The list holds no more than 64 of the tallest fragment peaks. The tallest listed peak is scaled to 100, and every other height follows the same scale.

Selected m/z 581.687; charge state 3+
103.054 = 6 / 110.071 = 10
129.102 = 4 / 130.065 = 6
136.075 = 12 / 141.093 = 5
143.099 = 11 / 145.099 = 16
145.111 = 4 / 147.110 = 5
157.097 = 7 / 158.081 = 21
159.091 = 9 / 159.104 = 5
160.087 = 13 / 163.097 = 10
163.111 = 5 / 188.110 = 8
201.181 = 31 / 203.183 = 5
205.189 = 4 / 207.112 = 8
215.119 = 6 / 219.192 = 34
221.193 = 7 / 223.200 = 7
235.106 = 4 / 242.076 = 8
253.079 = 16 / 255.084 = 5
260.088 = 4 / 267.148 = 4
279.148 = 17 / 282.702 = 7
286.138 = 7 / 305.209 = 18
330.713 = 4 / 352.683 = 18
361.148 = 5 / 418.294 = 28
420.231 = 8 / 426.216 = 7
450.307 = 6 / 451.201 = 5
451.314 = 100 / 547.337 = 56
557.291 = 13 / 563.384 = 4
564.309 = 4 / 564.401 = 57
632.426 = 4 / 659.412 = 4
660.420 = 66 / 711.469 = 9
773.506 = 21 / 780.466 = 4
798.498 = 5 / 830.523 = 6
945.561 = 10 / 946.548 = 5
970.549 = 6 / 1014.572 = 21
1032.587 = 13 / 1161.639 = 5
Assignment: [iTRAQ8plex]-LELLGDSFLK[iTRAQ8plex]
Posterior probability: 0.99
Calculated monoisotopic mass: 1742.0439 Da | Share of listed intensity explained: 55% | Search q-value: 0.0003 | Precursor neutral mass: 1742.039 Da
Assigned peaks:
451.314	y1
660.420	b3
564.401	y2
547.337	b2
418.294	b1
773.506	b4
1014.572	b7-H2O
305.209	whole tag
1032.587	b7
945.561	b6
711.469	y3
207.112	int. SF-CO
242.076	int. GDS-H2O
282.702	y2++
286.138	int. LGD
830.523	b5
970.549	y6
1161.639	b8-H2O
798.498	y4
260.088	int. GDS
235.106	int. SF
632.426	a3

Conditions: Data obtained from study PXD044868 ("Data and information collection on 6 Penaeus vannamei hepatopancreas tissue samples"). The origin of the sample is Penaeus vannamei. The sample: material: hepatopancreas; treatment: white spot syndrome virus infection; time: 12 h post infection. Protein cleavage by trypsin. Analysis was carried out on Q Exactive HF.